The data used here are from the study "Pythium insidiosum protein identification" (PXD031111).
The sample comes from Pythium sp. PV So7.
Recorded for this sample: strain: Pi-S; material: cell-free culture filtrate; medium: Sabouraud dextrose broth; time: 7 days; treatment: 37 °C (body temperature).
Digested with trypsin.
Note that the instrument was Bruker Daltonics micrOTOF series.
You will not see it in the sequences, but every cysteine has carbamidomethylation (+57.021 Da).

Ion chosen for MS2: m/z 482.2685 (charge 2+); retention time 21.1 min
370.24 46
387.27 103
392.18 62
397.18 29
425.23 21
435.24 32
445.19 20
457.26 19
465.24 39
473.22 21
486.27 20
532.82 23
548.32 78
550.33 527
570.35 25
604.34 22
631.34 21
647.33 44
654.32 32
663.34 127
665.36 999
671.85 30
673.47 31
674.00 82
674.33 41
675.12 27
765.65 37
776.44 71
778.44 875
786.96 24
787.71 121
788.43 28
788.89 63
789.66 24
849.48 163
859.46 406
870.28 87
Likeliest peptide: NALDYLVR
Probability: 99%
Alternative assignments: none close
Mods: none; Calculated monoisotopic mass: 962.5185 Da; Precursor mass error: +4.1 ppm; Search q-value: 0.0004; Observed mass: 962.522 Da
Marked peaks:
370.24 46 y(3)-NH3
387.27 103 y(3)
392.18 62 ?
397.18 29 ?
425.23 21 ?
435.24 32 ?
445.19 20 ?
457.26 19 ?
465.24 39 ?
473.22 21 ?
486.27 20 ?
532.82 23 ?
548.32 78 ?
550.33 527 y(4)
570.35 25 ?
604.34 22 ?
631.34 21 ?
647.33 44 ?
654.32 32 ?
663.34 127 ?
665.36 999 y(5)
671.85 30 ?
673.47 31 ?
674.00 82 ?
674.33 41 ?
675.12 27 ?
765.65 37 ?
776.44 71 ?
778.44 875 y(6)
786.96 24 ?
787.71 121 ?
788.43 28 ?
788.89 63 ?
789.66 24 ?
849.48 163 y(7)
859.46 406 ?
870.28 87 ?